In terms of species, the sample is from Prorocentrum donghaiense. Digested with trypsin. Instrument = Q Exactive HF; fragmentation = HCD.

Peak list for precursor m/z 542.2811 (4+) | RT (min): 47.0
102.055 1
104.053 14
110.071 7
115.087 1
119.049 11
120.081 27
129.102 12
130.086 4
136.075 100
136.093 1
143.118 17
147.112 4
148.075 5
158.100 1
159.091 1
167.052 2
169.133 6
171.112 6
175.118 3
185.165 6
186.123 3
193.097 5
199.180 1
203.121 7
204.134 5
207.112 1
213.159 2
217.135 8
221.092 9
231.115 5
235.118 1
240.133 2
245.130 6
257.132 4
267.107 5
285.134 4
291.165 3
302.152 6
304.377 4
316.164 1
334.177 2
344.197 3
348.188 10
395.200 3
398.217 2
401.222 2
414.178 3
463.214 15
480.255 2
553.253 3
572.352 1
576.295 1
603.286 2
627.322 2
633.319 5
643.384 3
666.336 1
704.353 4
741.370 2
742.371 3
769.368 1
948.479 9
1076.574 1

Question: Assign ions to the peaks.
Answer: 147.112 y1, 204.134 y2, 291.165 y3, 348.188 y4, 463.214 y5, 576.295 y6, 633.319 y7, 704.353 y8, 948.479 y10, 1076.574 y11, 221.092 b2, 334.177 b3, 129.102 y1-H2O, 130.086 y1-NH3, 186.123 y2-H2O, 316.164 b3-H2O, 193.097 a2, 143.118 GL-CO internal, 171.112 GL internal, 185.165 VL-CO internal, 203.121 MV-CO internal, 213.159 VL internal, 217.135 LM-CO internal, 231.115 MV internal, 245.130 LM internal, 267.107 HE internal, 285.134 FH internal, 302.152 GLM internal, 344.197 LMV internal, 395.200 HEK internal, 398.217 LFH internal, 401.222 GLMV internal, 414.178 FHE internal, 102.055 immonium E, 104.053 immonium M, 110.071 immonium H, 120.081 immonium F, 136.075 immonium Y

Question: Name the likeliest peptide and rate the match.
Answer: YGLMVLFHEKPFAGIN(deam)GSGK, 0.99

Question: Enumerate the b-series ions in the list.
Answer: b2 and b3.

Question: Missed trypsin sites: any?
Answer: None.

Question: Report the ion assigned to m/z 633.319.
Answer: The peak at m/z 633.319 belongs to y7, i.e. the last 7 residues (GINGSGK), charge 1+.